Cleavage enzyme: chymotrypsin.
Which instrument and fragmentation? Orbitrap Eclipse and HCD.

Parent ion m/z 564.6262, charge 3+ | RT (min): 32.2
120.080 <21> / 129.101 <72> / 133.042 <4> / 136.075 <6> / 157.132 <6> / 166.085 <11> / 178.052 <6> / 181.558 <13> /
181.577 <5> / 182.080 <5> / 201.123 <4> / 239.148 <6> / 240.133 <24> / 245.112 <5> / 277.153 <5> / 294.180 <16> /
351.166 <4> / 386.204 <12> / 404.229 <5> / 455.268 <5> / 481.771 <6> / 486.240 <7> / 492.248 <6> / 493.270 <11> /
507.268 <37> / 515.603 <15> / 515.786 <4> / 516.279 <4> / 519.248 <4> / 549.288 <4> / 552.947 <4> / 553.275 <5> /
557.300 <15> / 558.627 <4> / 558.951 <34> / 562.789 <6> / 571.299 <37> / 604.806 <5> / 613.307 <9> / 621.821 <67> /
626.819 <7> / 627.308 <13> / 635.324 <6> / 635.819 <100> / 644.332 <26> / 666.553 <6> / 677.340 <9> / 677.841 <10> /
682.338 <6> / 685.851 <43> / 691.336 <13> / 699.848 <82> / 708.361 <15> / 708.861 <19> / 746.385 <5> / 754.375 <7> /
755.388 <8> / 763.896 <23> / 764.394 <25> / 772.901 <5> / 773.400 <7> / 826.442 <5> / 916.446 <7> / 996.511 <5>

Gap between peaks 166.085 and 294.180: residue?
A gap of 128.095 fits lysine (K), residue mass 128.095.

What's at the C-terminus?
That is phenylalanine (F).

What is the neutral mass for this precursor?
Computed: 1690.857 Da. Method: (m/z − 1.00728) × 3.

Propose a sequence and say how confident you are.
RGLQC[+57.0215]RIEQEQKF
Confidence in the match: secure

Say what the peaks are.
166.085: y1 +F, 294.180: y2 +K, 455.268: b4, 386.204: b6^2+ +C[+57.0215]R, 507.268: b8^2+ +IE, 571.299: b9^2+ +Q, 635.819: b10^2+ +E, 699.848: b11^2+ +Q, 763.896: b12^2+ +K, 277.153: y2-NH3, 404.229: y3-H2O, 754.375: b6-NH3, 996.511: b8-NH3, 562.789: b9-NH3^2+, 626.819: b10-H2O^2+, 627.308: b10-NH3^2+, 691.336: b11-NH3^2+, 755.388: b12-NH3^2+, 558.627: p-H2O^3+, 558.951: p-NH3^3+, 120.080: immonium F, 133.042: immonium C(cam), 764.394: b12^2+ isotope

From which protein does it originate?
Plasma membrane calcium-transporting ATPase 4 (ATP2B4, P23634), residues 178 to 190.

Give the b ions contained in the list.
b4, b6, b8, b9, b10, b11 and b12.

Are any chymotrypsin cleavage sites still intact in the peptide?
The count is 1, after L3.